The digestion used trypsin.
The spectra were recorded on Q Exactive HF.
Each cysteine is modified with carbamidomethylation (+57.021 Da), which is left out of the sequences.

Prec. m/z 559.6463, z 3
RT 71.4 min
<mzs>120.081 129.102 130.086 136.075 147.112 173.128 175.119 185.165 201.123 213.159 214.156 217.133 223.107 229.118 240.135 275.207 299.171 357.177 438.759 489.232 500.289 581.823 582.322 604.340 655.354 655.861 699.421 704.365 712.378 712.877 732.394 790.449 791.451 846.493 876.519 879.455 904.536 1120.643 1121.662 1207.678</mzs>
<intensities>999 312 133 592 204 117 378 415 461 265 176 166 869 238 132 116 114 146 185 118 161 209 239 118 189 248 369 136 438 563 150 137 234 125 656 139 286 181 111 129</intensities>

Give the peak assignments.
* 147.112 = y1 +K
* 275.207 = y2 +K
* 876.519 = y7
* 438.759 = y7++
* 1120.643 = y9 +PF
* 1207.678 = y10 +S
* 604.340 = y10++
* 229.118 = b2 +VE
* 357.177 = b3 +Q
* 129.102 = y1-H2O
* 130.086 = y1-NH3
* 201.123 = a2
* 489.232 = internal-PYDL
* 120.081 = imm. F
* 136.075 = imm. Y

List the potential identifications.
1. VEQISPFPYDLIKK (very high)

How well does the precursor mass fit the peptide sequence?
The computed m/z is 559.6468; the error is therefore -0.9 ppm.

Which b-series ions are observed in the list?
b2 and b3.

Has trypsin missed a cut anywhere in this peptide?
The sequence shows 1: after K13.

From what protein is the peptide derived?
2-oxoglutarate dehydrogenase complex component E1 (A0A7M7QH31), residues 956 to 969 (shared; other genes: 6).